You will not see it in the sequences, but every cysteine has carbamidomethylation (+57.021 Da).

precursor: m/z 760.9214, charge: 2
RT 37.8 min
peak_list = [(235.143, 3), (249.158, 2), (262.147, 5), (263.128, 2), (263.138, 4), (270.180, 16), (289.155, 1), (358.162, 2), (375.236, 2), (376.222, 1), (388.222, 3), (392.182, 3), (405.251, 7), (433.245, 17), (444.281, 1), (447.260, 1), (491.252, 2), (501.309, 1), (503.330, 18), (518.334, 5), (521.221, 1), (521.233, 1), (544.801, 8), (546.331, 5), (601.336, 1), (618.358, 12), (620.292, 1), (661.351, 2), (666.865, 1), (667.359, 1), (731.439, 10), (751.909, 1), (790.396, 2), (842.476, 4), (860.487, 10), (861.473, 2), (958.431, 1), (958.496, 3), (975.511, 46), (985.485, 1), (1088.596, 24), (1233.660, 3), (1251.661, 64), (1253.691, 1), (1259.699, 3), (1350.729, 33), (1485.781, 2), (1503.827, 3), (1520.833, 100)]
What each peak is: 235.143 [internal VY-CO]; 262.147 [y2]; 263.138 [internal VY]; 270.180 [b3]; 358.162 [internal IDE]; 375.236 [y3]; 376.222 [internal IVY]; 392.182 [internal YID]; 405.251 [a4]; 433.245 [b4]; 491.252 [internal VYID]; 503.330 [y4]; 518.334 [a5]; 521.221 [internal YIDE]; 544.801 [y9^2]; 546.331 [b5]; 601.336 [y5-NH3]; 618.358 [y5]; 661.351 [b6]; 666.865 [y11-H2O^2]; 667.359 [y11-NH3^2]; 731.439 [y6]; 751.909 [p-H2O^2]; 790.396 [b7]; 842.476 [y7-H2O]; 860.487 [y7]; 958.496 [y8-NH3]; 975.511 [y8]; 1088.596 [y9]; 1233.660 [y10-H2O]; 1251.661 [y10]; 1259.699 [b11]; 1350.729 [y11]; 1520.833 [p]
Leading candidate: GIVYIDEIDKISR (prob. 99%)
Modified residues: none
Calculated monoisotopic mass: 1519.8246 Da
Precursor mass error: +2.4 ppm
Intensity explained: 95%
Bond coverage: 10 of 12
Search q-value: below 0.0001
Protein: ATP-dependent Clp protease ATP-binding subunit ClpX (clpX, B8GX14)
Residues: 178-190
Protein's organism: Caulobacter vibrioides
Order not shown by the fragments: G1-I2, S12-R13

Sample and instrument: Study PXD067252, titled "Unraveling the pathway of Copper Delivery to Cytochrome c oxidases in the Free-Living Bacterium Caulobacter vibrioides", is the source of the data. Biological source: Caulobacter vibrioides NA1000. Sample details: strain: NA1000; material: whole cells. The protein sample was treated with trypsin for digestion. Mass spectrometer used: timsTOF Pro.